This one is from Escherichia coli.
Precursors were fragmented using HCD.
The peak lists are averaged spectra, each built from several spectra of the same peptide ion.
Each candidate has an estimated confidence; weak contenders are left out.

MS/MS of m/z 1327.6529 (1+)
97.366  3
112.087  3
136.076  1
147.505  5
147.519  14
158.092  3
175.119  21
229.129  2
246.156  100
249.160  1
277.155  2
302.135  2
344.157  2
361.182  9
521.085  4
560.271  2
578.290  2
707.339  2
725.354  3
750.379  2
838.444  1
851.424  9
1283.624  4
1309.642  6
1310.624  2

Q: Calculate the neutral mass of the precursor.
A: It comes to 1326.646 Da, via (m/z − 1.00728) × 1.

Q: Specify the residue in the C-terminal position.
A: R = arginine.

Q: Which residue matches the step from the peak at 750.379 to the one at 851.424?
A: The distance between the peaks is 101.045, which fits the residue mass of threonine (T), 101.048.

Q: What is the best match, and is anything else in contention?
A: YIAETFLEDAR
Conf.: 0.99
Lower-ranked matches: none in contention

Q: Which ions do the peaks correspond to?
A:
- y2, 246.156
- y1, 175.119
- y3, 361.182
- y7, 851.424
- p-18, 1309.642
- R-17 immonium, 112.087
- b6, 725.354
- p-17, 1310.624
- b6-18, 707.339
- b5, 578.290
- b2, 277.155
- y6, 750.379
- internal-AET, 302.135
- b5-18, 560.271
- a2, 249.160
- b7, 838.444
- Y immonium, 136.076